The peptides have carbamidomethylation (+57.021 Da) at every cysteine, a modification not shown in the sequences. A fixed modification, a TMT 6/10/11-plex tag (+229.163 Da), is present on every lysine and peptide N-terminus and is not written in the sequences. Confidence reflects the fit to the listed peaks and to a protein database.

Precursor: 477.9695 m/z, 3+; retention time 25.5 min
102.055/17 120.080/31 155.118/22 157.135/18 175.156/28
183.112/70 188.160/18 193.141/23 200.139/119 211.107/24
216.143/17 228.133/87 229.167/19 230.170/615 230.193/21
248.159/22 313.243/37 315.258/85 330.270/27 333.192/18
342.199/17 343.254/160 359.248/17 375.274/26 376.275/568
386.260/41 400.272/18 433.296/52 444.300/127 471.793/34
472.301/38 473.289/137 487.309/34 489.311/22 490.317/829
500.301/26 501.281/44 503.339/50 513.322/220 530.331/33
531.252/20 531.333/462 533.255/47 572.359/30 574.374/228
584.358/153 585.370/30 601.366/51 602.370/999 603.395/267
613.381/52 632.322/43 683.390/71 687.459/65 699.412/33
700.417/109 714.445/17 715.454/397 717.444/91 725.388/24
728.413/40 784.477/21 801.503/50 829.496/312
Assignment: ITSALNLNK
Posterior probability: 99%
Elemental formula: C58[13C]8H116N14[15N]2O18
Error: +0.3 ppm
Matched intensity: 83%
Cleavages seen: 8 of 8
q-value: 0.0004
Species: Gallus gallus
Measured neutral mass: 1430.887 Da
Stretches of unproven order: none
Fragment annotation: 376.275 [y(1)+], 490.317 [y(2)+], 603.395 [y(3)+], 717.444 [y(4)+], 343.254 [b(1)+], 444.300 [b(2)+], 531.333 [b(3)+], 602.370 [b(4)+], 715.454 [b(5)+], 829.496 [b(6)+], 359.248 [y(1)-NH3+], 473.289 [y(2)-NH3+], 700.417 [y(4)-NH3+], 513.322 [b(3)-H2O+], 584.358 [b(4)-H2O+], 315.258 [a(1)+], 503.339 [a(3)+], 574.374 [a(4)+], 687.459 [a(5)+], 801.503 [a(6)+], 200.139 [int. LN-CO], 228.133 [int. LN], 230.170 [cleaved tag]

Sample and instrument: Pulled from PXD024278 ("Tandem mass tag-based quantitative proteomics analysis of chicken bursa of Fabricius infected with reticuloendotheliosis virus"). The sample derives from Gallus gallus. Sample details: strain: specific-pathogen-free chicken; material: bursa of Fabricius; fraction: 5. Protein cleavage by trypsin. Spectra were acquired by HCD fragmentation; the instrument was Q Exactive Plus.